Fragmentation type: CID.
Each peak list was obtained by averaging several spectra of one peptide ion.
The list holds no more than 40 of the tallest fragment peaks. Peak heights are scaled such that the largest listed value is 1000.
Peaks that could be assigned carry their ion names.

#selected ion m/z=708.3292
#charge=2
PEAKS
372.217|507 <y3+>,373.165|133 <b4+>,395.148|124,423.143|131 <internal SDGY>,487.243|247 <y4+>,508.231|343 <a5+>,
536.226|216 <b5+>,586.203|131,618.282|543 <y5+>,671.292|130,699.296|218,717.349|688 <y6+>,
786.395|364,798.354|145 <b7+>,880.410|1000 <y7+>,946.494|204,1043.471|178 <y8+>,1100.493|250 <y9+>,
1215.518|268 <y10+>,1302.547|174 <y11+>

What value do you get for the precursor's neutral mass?
1414.644 Da, the result of (m/z minus 1.00728) times 2.

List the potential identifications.
LSDGYYVMDPQK
Probability correct: 0.99

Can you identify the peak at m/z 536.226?
m/z 536.226 is b5+: the first 5 residues (LSDGY), charge 1+.